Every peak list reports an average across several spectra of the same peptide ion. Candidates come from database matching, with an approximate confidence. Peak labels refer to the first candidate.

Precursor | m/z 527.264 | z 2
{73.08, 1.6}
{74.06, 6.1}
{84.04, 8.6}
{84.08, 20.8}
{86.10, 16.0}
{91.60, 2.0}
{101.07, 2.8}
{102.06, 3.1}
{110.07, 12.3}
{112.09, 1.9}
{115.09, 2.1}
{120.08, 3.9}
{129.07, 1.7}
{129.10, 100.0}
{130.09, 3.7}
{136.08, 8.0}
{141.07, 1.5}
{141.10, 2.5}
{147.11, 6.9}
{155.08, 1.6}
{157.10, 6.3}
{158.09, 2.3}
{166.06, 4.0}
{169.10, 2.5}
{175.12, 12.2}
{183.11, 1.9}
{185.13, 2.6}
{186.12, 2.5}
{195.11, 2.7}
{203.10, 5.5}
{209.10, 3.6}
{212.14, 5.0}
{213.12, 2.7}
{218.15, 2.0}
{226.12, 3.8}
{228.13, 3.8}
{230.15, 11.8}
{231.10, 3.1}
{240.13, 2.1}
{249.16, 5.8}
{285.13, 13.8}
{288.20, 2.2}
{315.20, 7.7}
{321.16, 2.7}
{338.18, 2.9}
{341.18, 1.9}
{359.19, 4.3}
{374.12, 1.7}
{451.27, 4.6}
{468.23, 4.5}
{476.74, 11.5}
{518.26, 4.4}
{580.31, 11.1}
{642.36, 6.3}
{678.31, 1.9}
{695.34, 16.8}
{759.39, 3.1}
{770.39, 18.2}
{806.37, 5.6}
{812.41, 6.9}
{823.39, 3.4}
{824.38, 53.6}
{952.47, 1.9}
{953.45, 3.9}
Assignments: y1 at 175.12; y2 at 338.18; y3 at 451.27; y4 at 580.31; y5 at 695.34; y6 at 824.38; y7 at 952.47; y7²⁺ at 476.74; b2 at 230.15; b3 at 359.19; y1-NH3 at 158.09; y2-NH3 at 321.16; y5-NH3 at 678.31; y6-H2O at 806.37; y7-NH3²⁺ at 468.23; b2-H2O at 212.14; b2-NH3 at 213.12; b3-H2O at 341.18; a1 at 74.06; parent-H2O²⁺ at 518.26; int EDE at 374.12; immonium E-H2O at 84.04; immonium K-NH3 at 84.08; immonium L/I at 86.10; immonium E at 102.06; immonium R-NH3 at 112.09; immonium Y at 136.08
Best hit: TKEDELYR (firm)
Mods: none
Calculated mass: 1052.5138 Da

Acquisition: Species of origin: Escherichia coli. Fragmentation by HCD.